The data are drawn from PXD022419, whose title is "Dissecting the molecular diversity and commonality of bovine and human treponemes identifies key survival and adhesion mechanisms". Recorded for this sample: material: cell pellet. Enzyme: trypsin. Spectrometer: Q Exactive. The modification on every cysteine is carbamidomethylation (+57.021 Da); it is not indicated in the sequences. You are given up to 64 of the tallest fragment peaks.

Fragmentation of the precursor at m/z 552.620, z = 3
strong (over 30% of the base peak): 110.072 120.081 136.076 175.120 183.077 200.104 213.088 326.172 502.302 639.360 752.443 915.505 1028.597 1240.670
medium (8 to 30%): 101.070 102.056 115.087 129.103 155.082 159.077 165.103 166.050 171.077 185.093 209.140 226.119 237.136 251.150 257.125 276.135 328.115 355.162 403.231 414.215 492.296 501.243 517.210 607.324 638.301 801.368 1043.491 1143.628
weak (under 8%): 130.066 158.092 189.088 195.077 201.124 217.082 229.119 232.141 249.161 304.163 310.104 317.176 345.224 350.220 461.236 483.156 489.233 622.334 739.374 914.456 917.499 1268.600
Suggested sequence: AQTDPDLYLHVVER [almost certain]
Mods: none
Formula: C73H114N20O24
Calculated monoisotopic mass: 1654.8315 Da
Share of listed intensity explained: 67%
Backbone bonds with an ion: 11 of 13
From protein: 4-hydroxybutyryl-CoA dehydratase/vinylacetyl-CoA-Delta-isomerase (HMPREF9195_01869, A0AA87NQI7)
Position in protein: 163-176
Neutral mass: 1654.838 Da
Order taken from the database: A1-Q2, T3-D4
Peak identities: 175.120: y1; 304.163: y2; 403.231: y3; 502.302: y4; 639.360: y5; 752.443: y6; 915.505: y7; 1028.597: y8; 1143.628: y9; 1240.670: y10; 200.104: b2; 158.092: y1-NH3; 622.334: y5-NH3; 183.077: b2-NH3; 185.093: int. DP-CO; 189.088: int. TD-CO; 201.124: int. DL-CO; 209.140: int. HV-CO; 213.088: int. DP; 217.082: int. TD; 229.119: int. DL; 237.136: int. HV; 251.150: int. LH; 326.172: int. PDL; 328.115: int. DPD; 350.220: int. LHV; 414.215: int. YLH; 489.233: int. PDLY; 101.070: imm(Q); 102.056: imm(E); 110.072: imm(H); 136.076: imm(Y)